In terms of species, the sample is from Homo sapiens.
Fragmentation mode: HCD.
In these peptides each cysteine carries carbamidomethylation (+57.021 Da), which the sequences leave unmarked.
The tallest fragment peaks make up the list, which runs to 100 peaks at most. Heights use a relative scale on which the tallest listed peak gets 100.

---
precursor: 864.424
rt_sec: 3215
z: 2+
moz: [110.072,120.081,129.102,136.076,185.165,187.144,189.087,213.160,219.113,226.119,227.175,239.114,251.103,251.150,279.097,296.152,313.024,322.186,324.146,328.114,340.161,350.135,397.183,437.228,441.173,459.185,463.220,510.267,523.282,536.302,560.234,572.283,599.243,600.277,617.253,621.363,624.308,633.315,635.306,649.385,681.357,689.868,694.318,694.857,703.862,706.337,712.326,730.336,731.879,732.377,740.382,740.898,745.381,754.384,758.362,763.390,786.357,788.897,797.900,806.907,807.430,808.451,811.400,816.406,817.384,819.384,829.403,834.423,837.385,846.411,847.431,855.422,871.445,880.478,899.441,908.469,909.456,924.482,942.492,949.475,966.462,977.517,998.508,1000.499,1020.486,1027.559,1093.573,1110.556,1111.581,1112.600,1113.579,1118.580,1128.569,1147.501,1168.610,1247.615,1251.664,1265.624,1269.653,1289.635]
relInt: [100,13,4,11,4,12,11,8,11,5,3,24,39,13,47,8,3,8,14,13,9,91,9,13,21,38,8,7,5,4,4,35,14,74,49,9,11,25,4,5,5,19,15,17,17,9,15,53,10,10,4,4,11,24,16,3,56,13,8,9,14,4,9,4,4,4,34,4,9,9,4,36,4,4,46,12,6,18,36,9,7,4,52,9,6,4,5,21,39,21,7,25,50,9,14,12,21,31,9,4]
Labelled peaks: 459.185: y4; 560.234: y5 +T; 617.253: y6 +G; 730.336: y7 +L; 829.403: y8 +V; 942.492: y9 +L; 1128.569: y10 +W; 1265.624: y11 +H; 633.315: y11^2; 689.868: y12^2 +L; 806.907: y14^2 +YA; 279.097: b2 +DY; 350.135: b3 +A; 463.220: b4 +L; 600.277: b5 +H; 786.357: b6 +W; 899.441: b7 +L; 998.508: b8 +V; 1111.581: b9 +L; 1168.610: b10 +G; 1269.653: b11 +T; 703.862: b12^2 +H; 754.384: b13^2 +T; 797.900: b14^2 +S; 441.173: y4-18; 599.243: y6-18; 712.326: y7-18; 811.400: y8-18; 924.482: y9-18; 1110.556: y10-18; 1247.615: y11-18; 624.308: y11-18^2; 1093.573: b9-18; 1251.664: b11-18; 694.857: b12-18^2; 745.381: b13-18^2; 788.897: b14-18^2; 251.103: a2; 572.283: a5; 758.362: a6; 871.445: a7; 855.422: p-18^2; 185.165: internal LV-28; 189.087: internal TS; 213.160: internal LV; 239.114: internal TH; 251.150: internal LH; 296.152: internal HW-28; 322.186: internal ALH; 324.146: internal HW; 340.161: internal THT; 397.183: internal GTHT; 437.228: internal LHW; 110.072: immonium H; 136.076: immonium Y
Peptide matches: {"DYALHWLVLGTHTSD": "99%"}
Mods: none | Theoretical neutral mass: 1726.8315 Da | Share of listed intensity explained: 80% | Protein match: Histone-binding protein RBBP7 (RBBP7, Q16576) | Organism: Homo sapiens | Neutral mass: 1726.833 Da